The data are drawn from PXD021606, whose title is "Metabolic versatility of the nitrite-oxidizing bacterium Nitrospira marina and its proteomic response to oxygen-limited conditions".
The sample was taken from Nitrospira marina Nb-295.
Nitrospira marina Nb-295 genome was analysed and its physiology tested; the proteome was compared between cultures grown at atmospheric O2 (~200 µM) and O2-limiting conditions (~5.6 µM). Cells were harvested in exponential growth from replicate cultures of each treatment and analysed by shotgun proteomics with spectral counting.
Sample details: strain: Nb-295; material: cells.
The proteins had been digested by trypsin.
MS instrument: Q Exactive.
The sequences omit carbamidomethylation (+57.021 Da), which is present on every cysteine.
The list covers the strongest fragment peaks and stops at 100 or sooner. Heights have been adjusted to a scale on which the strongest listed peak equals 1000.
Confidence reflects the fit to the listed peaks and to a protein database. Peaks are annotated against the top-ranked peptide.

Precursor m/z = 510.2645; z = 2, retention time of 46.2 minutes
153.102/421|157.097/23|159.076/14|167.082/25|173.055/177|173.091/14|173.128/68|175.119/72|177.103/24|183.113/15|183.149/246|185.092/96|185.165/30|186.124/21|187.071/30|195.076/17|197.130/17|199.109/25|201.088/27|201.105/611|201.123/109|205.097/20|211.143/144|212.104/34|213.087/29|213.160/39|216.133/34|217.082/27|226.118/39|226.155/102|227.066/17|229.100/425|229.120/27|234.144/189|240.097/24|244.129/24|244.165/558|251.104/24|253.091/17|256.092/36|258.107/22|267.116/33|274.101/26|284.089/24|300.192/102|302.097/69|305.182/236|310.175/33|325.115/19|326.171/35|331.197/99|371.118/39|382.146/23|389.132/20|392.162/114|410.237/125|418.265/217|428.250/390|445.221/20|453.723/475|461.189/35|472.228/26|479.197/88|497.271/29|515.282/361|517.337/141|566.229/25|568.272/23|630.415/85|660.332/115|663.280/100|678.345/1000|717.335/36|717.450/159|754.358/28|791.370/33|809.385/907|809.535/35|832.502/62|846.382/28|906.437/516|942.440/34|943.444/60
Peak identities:
y2 +PK 244.17
y3 +S 331.20
y4 +P 428.25
y5 +S 515.28
y6 +Y 678.35
y7 +M 809.39
y8 +P 906.44
y8++ 453.72
b2 +IP 211.14
y2-H2O 226.16
y4-H2O 410.24
y5-H2O 497.27
y6-H2O 660.33
y7-H2O 791.37
a2 183.15
internal SP-CO 157.10
internal SP-H2O 167.08
internal SP 185.09
internal PM-CO 201.11
internal PM 229.10
internal YS 251.10
internal PMY 392.16
internal PMYS 479.20
internal PMYSPS 663.28
Candidates: {"IPMYSPSPK": "confident"}
PTMs: none; Monoisotopic mass: 1018.5158 Da; Error: -1.3 ppm; Matched intensity: 66%; Backbone bonds with an ion: 7 of 8; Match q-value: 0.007; Order not shown by the fragments: P8-K9